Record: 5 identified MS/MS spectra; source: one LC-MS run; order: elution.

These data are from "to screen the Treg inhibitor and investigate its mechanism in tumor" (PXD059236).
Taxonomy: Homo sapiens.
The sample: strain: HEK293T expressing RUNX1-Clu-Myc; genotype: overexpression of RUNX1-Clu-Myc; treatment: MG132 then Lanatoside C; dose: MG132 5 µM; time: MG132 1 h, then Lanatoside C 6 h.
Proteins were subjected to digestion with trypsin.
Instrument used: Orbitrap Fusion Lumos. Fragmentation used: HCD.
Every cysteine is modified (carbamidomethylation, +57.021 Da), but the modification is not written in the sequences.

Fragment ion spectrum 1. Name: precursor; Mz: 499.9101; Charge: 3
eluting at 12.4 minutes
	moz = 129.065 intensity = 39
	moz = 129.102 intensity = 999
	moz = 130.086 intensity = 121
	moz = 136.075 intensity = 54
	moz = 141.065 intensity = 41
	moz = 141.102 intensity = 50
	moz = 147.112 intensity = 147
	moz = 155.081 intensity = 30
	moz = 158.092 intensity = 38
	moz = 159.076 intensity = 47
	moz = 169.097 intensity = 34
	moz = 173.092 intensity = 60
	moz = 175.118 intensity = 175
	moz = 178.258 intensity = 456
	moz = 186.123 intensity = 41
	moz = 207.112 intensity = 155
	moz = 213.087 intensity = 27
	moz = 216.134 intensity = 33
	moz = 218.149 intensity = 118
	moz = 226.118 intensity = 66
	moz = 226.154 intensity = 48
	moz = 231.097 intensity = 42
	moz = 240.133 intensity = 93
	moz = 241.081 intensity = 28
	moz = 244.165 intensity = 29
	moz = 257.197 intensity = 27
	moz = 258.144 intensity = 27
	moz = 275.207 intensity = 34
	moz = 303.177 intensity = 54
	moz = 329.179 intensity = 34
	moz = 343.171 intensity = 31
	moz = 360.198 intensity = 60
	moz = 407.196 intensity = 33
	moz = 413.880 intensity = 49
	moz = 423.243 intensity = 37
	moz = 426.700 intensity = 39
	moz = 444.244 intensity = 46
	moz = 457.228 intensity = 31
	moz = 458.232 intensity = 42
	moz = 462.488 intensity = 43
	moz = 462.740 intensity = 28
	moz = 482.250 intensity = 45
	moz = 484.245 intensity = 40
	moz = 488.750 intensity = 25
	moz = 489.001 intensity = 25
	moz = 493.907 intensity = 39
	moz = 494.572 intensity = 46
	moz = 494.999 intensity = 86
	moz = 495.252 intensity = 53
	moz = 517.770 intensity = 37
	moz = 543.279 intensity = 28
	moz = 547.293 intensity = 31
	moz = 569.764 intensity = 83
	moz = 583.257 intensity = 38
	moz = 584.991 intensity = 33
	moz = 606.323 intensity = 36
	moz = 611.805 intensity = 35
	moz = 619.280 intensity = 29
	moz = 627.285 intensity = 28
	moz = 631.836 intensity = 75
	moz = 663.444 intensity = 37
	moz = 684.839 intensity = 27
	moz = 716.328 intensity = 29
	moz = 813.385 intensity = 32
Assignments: y1 +R at 175.118, y3 +NA at 360.198, y6 +SGD at 619.280, y7 +P at 716.328, y8 +P at 813.385, y8^2 at 407.196, y11^3 +NRR at 413.880, y12^2 +E at 684.839, b5^2 at 343.171, b10^2 at 569.764, y1-NH3 at 158.092, y11-NH3^2 at 611.805, b2-H2O at 241.081, a2 at 231.097, prec-H2O^3 at 493.907
Best candidate: EENRRPPSGDNAR 0.99

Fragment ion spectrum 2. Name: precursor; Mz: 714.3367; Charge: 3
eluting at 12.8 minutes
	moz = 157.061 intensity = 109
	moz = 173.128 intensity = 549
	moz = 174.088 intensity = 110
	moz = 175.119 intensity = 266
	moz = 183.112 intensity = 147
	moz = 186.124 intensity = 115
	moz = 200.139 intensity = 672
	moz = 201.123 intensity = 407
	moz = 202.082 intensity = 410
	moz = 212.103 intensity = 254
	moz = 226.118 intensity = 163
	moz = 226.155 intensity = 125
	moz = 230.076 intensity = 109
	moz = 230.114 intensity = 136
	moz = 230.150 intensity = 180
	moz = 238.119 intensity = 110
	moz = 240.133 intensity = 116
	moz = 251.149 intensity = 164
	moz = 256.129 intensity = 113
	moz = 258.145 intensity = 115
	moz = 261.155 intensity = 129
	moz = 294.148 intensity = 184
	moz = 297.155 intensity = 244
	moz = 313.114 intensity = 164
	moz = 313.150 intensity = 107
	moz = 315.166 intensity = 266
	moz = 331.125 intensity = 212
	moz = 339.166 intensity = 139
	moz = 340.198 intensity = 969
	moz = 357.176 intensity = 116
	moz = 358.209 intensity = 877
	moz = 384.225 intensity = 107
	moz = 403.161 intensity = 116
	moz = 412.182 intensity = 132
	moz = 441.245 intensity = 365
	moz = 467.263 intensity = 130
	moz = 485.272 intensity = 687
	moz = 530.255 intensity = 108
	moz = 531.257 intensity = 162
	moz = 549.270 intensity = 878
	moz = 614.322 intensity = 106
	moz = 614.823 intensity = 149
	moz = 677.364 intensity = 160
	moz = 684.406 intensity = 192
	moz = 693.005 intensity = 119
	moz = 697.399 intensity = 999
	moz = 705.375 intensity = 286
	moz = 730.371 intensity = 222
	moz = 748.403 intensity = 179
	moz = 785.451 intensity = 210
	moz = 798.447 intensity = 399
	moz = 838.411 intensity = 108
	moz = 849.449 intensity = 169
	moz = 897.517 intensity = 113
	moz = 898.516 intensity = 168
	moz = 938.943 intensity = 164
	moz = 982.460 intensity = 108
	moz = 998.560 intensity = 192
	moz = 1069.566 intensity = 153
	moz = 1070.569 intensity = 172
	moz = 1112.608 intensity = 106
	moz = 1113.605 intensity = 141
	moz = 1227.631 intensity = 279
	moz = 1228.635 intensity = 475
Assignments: y2 +M[+15.9949]K at 294.148, y5 +PSA at 549.270, y6 +K at 677.364, y7 +A at 748.403, y8 +T at 849.449, b2 +LS at 201.123, b3 +N at 315.166, y2-CH4SO at 230.150, y5-CH4SO at 485.272, y5-H2O at 531.257, y7-CH4SO at 684.406, y8-CH4SO at 785.451, b2-H2O at 183.112, b3-H2O at 297.155, a2 at 173.128, prec-CH4SO^3 at 693.005, PSA-H2O internal at 238.119, PSA internal at 256.129, AKPS internal at 384.225
Best candidate: LSNSNSKDGNM[+15.9949]QTAKPSAM[+15.9949]K 0.90

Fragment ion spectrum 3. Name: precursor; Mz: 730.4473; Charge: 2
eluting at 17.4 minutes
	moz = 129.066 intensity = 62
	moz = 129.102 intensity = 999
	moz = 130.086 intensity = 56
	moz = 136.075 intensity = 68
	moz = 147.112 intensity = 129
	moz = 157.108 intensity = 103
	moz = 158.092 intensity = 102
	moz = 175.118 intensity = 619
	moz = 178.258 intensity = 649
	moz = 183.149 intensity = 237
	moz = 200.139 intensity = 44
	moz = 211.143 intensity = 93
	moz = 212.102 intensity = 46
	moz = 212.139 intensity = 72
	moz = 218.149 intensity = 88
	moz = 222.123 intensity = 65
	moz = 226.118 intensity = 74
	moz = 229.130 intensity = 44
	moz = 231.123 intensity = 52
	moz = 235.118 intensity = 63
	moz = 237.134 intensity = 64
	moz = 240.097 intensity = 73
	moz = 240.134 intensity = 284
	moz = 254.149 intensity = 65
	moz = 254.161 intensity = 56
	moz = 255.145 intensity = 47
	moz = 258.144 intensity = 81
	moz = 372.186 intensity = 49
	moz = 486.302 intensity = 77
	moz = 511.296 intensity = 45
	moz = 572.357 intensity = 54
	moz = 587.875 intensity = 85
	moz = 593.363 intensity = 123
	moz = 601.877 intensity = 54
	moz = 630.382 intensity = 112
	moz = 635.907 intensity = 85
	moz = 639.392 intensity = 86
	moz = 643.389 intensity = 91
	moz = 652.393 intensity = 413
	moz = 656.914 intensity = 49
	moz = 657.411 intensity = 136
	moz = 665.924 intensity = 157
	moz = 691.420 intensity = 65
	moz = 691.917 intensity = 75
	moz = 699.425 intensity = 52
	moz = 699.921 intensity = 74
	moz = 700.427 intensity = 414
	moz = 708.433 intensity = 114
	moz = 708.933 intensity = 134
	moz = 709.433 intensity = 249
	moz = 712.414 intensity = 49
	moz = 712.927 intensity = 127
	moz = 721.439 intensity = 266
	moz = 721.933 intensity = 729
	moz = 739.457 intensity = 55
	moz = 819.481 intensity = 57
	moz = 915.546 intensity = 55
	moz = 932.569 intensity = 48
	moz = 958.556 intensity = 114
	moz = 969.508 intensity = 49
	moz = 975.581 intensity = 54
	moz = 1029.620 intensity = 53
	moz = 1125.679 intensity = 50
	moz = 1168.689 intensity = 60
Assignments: y1 +R at 175.118, y4 +PLT at 486.302, y6 +PR at 739.457, y10^2 at 601.877, y11^2 +K at 665.924, b2 +EK at 258.144, b6 at 721.439, b11^2 at 643.389, y1-H2O at 157.108, y1-NH3 at 158.092, y8-NH3 at 975.581, y10-NH3^2 at 593.363, y11-H2O^2 at 656.914, y11-NH3^2 at 657.411, b2-H2O at 240.134, prec-NH3^2 at 721.933
Best candidate: EKPLPRPRPLTR 0.90

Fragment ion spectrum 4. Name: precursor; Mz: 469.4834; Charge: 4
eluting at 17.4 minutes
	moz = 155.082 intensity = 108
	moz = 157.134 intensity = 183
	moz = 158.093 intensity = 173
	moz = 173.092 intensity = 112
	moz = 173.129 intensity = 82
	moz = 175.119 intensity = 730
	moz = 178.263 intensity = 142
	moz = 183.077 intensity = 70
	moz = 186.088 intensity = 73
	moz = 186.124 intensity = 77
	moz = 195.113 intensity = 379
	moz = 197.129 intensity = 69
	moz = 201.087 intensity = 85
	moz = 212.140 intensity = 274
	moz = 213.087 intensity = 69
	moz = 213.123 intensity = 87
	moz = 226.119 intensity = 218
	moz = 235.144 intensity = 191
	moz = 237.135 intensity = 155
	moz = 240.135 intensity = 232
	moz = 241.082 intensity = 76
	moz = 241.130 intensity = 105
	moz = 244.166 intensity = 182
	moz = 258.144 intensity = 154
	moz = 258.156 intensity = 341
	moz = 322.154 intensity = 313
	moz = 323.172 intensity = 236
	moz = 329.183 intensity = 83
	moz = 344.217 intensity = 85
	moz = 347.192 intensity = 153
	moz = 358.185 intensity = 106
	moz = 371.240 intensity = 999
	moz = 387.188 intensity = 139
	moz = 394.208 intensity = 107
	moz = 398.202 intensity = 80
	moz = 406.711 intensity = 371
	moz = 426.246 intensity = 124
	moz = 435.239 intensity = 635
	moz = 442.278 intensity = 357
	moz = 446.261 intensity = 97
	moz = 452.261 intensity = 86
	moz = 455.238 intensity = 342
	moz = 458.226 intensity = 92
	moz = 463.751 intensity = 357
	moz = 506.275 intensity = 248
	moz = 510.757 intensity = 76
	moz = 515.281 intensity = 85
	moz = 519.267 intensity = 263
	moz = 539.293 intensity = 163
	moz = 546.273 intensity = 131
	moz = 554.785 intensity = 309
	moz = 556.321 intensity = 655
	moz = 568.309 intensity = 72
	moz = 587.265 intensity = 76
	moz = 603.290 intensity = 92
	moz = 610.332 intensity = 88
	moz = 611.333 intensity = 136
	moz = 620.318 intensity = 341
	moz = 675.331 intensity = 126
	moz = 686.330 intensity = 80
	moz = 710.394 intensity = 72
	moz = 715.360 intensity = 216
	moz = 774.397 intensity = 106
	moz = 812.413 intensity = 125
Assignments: y1 +R at 175.119, y2 +M[+15.9949] at 322.154, y3 +L at 435.239, y4 +A at 506.275, y5 +N at 620.318, b2 +KE at 258.144, b3 +E at 387.188, b4 +K at 515.281, b6 +AE at 715.360, b6^2 at 358.185, b7 +P at 812.413, b7^2 at 406.711, b8^2 +P at 455.238, b9^2 +Q at 519.267, b10^2 +A at 554.785, y1-NH3 at 158.093, y2-CH4SO at 258.156, y3-CH4SO at 371.240, y4-CH4SO at 442.278, y5-CH4SO at 556.321, y5-NH3 at 603.290, y7-CH4SO at 774.397, b2-H2O at 240.135, b5-H2O at 568.309, b7-NH3^2 at 398.202, b9-NH3^2 at 510.757, b10-NH3^2 at 546.273, AE-CO internal at 173.092, AE-H2O internal at 183.077, NA internal at 186.088, PP internal at 195.113, AE internal at 201.087, PQ internal at 226.119, PPQ internal at 323.172, EKA internal at 329.183, PPQA internal at 394.208, EEKA internal at 458.226
Best candidate: KEEKAEPPQAM[+15.9949]NALM[+15.9949]R 0.99

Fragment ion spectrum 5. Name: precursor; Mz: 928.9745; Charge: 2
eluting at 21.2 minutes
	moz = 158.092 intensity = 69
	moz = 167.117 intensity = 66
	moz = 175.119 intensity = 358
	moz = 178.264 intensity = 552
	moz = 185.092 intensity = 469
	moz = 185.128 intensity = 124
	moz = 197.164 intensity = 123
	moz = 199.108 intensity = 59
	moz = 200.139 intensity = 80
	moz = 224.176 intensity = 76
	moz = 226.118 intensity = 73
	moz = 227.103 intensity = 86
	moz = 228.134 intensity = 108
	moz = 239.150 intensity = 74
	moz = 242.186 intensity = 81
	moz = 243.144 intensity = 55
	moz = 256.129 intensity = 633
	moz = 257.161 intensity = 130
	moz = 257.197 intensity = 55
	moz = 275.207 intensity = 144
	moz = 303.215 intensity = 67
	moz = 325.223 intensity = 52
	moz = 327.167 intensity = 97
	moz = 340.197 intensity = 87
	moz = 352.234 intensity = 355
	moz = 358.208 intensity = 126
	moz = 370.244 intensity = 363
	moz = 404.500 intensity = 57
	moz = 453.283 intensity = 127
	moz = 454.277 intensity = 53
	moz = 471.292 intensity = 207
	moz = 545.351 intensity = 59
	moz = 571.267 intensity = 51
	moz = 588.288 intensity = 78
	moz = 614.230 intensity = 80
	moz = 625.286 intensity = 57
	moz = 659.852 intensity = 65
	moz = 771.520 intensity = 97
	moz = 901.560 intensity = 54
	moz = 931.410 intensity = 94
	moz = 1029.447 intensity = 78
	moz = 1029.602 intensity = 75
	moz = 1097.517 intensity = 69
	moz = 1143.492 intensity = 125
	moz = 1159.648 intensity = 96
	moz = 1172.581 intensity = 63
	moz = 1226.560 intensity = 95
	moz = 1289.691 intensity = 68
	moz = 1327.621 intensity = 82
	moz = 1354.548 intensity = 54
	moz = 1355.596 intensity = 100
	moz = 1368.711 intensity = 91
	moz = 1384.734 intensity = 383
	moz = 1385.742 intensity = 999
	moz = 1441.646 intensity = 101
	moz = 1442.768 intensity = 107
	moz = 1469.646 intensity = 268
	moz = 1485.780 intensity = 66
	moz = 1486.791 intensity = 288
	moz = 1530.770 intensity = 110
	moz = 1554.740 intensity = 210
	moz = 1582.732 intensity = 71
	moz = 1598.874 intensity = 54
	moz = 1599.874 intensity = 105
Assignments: y2 +KK at 275.207, y11^2 at 659.852, y13 +PD at 1530.770, b2 +[+42.0106]-AA at 185.092, b3 +A at 256.129, b4 +A at 327.167, b11 at 1097.517, b12 +E at 1226.560, b13 +E at 1355.596, b14 +N at 1469.646, b15 +L at 1582.732, y2-H2O at 257.197, a3 at 228.134, a14 at 1441.646, a15 at 1554.740
Best candidate: [+42.0106]-AAAAPDSRVSEEENLKK 0.99